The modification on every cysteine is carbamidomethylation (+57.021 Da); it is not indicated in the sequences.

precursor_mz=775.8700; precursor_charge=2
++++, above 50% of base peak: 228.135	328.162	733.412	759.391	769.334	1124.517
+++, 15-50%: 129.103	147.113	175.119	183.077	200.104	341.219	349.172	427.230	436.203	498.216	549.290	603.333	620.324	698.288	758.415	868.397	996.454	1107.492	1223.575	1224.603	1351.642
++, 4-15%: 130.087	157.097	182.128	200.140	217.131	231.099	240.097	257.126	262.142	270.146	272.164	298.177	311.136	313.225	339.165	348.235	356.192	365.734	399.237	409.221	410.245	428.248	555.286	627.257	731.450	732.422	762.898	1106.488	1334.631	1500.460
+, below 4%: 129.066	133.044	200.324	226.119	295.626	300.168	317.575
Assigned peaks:
immonium C(cam): 133.04
y1: 175.12
b2-17: 183.08
b2: 200.10
int QV-28: 200.14
int QV: 228.14
int QQ: 257.13
a3: 300.17
b3-17: 311.14
b3: 328.16
int QQV: 356.19
a4: 399.24
b4-18: 409.22
b4: 427.23
y3: 498.22
b5: 555.29
y4: 627.26
y5: 698.29
y6: 769.33
y7: 868.40
y8: 996.45
y9-18: 1106.49
y9-17: 1107.49
y9: 1124.52
y10: 1223.58
y11-17: 1334.63
y11: 1351.64
Possible sequences:
1. AQQVQQVAAEYCR (confidence 0.90)
Theoretical neutral mass: 1549.7307 Da
Precursor mass error: -3.4 ppm
Intensity explained: 55%
Cleavages seen: 10 of 12
Order not fixed by the main ion series: A1-Q2, Y11-C12

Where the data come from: Sample organism: Homo sapiens. Recorded for this sample: strain: HEK293T; material: cells; method: Q Exactive, data-dependent MS/MS. Which fragmentation method? HCD.